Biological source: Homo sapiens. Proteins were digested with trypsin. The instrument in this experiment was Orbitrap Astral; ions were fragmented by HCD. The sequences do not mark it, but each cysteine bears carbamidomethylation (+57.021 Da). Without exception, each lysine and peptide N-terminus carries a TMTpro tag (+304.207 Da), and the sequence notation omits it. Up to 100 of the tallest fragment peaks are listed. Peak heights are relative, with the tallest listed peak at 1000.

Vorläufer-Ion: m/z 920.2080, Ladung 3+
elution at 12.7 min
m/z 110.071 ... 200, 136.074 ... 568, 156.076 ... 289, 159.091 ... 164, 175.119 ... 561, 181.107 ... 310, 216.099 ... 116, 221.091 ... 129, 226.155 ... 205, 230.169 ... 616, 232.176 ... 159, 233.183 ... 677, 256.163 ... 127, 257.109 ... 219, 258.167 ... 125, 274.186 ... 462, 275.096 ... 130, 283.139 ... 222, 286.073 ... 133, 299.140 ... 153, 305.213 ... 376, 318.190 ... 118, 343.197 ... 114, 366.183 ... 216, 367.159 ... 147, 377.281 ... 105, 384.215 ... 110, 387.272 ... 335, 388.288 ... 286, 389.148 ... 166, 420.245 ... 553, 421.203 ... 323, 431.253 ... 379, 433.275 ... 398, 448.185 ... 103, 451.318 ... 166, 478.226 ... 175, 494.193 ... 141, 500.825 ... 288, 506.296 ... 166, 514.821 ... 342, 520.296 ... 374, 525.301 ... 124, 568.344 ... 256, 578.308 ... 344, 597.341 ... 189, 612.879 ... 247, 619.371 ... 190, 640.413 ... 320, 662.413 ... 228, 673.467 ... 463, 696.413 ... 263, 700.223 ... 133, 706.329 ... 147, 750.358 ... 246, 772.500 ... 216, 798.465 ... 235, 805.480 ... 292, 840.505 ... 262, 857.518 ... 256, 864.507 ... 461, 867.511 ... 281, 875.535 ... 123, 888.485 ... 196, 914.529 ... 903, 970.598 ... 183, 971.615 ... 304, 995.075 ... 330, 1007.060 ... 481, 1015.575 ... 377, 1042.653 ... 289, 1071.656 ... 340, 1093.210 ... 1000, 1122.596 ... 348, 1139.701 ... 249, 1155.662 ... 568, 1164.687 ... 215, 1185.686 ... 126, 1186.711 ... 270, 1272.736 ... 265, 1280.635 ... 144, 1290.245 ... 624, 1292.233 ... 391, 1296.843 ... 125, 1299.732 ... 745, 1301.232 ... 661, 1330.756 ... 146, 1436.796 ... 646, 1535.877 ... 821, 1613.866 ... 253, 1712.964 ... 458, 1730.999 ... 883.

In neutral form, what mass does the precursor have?
Multiplying (m/z − 1.00728) by 3 gives a neutral mass of 2757.602 Da.

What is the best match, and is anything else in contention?
QYKPVVYSNTIQSLAAIVR (prob. 99%)

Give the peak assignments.
136.074: immonium Y
175.119: y1
256.163: internal LAA
274.186: y2
305.213: whole tag
343.197: internal TIQ
387.272: y3
433.275: b1
514.821: b3^2
568.344: a2
612.879: b5^2
662.413: b6^2
840.505: y8-NH3
857.518: y8
914.529: p-NH3^3
970.598: y9
1007.060: b12-NH3^2
1015.575: b12^2
1071.656: y10
1185.686: y11
1272.736: y12
1712.964: y16-H2O
1730.999: y16

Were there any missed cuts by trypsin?
Missed cleavages: none.

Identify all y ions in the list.
y1, y2, y3, y8, y9, y10, y11, y12 and y16.

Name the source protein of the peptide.
Guanine nucleotide-binding protein G(o) subunit alpha (GNAO1, P09471), residues 68 to 86.

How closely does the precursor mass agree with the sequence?
By calculation the m/z is 920.2086, which means an error of -0.6 ppm.